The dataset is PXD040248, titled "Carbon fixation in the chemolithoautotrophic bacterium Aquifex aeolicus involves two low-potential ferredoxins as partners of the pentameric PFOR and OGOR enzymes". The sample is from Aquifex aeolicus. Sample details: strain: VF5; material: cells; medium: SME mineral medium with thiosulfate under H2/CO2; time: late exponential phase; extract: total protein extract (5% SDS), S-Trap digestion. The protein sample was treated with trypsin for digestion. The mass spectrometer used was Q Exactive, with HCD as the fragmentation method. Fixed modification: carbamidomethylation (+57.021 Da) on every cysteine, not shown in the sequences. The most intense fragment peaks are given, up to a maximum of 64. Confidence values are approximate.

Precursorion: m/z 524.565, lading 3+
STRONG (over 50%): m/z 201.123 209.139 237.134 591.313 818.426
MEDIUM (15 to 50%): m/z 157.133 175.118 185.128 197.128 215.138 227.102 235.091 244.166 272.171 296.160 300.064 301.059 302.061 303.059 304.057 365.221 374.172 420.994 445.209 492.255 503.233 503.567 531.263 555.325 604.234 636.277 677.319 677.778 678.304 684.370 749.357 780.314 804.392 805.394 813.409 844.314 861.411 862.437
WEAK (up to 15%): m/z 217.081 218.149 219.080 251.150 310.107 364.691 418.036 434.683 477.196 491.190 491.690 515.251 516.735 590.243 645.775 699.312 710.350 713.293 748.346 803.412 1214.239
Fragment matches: y2 (218.149), y3 (365.221), y5 (591.313), y5(2+) (296.160), y6(2+) (364.691), b2 (237.134), b7 (844.314), b8(2+) (491.190), b10(2+) (604.234), b11(2+) (677.778), b12(2+) (713.293), y2-NH3 (201.123), b7-CH4SO (780.314), a2 (209.139), p-CH4SO(3+) (503.233), PEF internal (374.172), PEFA internal (445.209), b8(2+) isotope (491.690), p-CH4SO(3+) isotope (503.567)
Proposed sequence: HVM(+15.99)EDSEHPEFAK
Confidence: 99%
Matched intensity: 40%; Protein: 3-isopropylmalate dehydratase small subunit (leuD, O67399); Measured neutral mass: 1570.673 Da